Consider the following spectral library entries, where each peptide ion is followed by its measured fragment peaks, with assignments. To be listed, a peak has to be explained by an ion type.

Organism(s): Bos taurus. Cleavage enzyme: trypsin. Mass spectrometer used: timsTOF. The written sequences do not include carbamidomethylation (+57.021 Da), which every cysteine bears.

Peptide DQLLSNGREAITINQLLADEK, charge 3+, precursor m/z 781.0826
(1985.06, 100) <y18>
(1871.97, 82) <y17>
(2098.15, 54) <y19>
(244.09, 28) <b2>
(357.18, 27) <b3>
(575.30, 22) <y5>
(728.36, 21) <b7>
(462.21, 18) <y4>
(1084.53, 17) <b10>
(688.38, 16) <y6>
(539.28, 15) <b5-H2O>
(930.48, 11) <y8>
(883.96, 10) <b16^2+>
(1043.58, 9) <y9>
Confidence in the match: very high, 99%

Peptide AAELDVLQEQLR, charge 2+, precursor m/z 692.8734
(786.44, 100) <y6>
(673.36, 46) <y5>
(885.51, 45) <y7>
(1000.54, 44) <y8>
(545.30, 36) <y4>
(272.12, 20) <b3>
(1113.62, 19) <y9>
(358.16, 12) <ELD internal>
(482.22, 11) <b5-H2O>
(599.30, 10) <b6>
(983.51, 8) <y8-NH3>
(500.23, 6) <b5>
(472.24, 5) <a5>
(557.32, 4) <y9^2+>
(499.25, 3) <LQEQ internal>
(470.26, 3) <VLQE internal>
(684.37, 3) <precursor-NH3^2+>
Confidence in the match: very high, 99%

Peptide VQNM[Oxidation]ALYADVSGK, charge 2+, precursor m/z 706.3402
(852.44, 100) <y8>
(739.35, 99) <y7>
(1184.55, 87) <y11>
(923.47, 73) <y9>
(1312.60, 57) <y12>
(505.26, 47) <y5>
(576.29, 44) <y6>
(1070.52, 31) <y10>
(489.21, 25) <b4>
(1006.51, 20) <y10-CH4SO>
(228.13, 19) <b2>
Confidence in the match: very high, 99%

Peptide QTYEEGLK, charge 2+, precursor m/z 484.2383
(738.36, 100) <y6>
(575.30, 81) <y5>
(839.41, 61) <y7>
(690.27, 54) <b6-H2O>
(557.29, 52) <y5-H2O>
(317.22, 33) <y3>
(720.35, 31) <y6-H2O>
(504.20, 21) <b4-H2O>
(428.24, 21) <y4-H2O>
(446.25, 19) <y4>
(422.15, 16) <YEE internal>
(479.17, 15) <YEEG internal>
(633.24, 13) <b5-H2O>
(316.11, 9) <EEG internal>
(300.15, 9) <EGL internal>
(429.19, 8) <EEGL internal>
(393.17, 7) <b3>
Confidence in the match: very high, 99%